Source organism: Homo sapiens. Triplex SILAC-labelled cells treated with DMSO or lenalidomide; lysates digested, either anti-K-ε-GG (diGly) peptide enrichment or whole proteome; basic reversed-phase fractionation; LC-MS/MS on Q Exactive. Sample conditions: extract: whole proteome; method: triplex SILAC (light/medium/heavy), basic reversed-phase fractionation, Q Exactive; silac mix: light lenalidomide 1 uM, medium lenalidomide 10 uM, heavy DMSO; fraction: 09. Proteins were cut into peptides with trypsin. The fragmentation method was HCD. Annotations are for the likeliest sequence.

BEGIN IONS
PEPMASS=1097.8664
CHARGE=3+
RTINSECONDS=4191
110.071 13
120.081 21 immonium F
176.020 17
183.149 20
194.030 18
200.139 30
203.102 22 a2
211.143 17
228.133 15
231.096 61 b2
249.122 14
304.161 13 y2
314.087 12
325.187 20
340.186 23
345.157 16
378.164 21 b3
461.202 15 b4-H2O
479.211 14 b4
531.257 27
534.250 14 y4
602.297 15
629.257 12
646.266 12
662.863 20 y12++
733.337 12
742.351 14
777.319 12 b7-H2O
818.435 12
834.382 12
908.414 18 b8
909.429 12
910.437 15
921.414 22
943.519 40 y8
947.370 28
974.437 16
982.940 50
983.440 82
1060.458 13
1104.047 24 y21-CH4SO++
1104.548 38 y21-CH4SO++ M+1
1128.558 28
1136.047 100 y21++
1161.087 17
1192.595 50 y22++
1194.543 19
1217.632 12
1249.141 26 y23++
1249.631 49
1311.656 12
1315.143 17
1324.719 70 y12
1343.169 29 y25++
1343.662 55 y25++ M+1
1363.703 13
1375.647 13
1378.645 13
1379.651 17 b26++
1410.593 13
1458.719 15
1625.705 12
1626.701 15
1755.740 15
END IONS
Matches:
1. TEFTQGMILPTM[+15.9949]NGESVDPVGQPALKTEER (probable, 90%)
Modifications: oxidation on M12
Elemental formula: C140H227N37O50S2
Theoretical neutral mass: 3290.5799 Da
Share of listed intensity explained: 45%
Taxon: Homo sapiens
Order not shown by the fragments: T1-E2, G6-M7, P10-D18, P19-Q22, P23-K26, T27-E28, E29-R30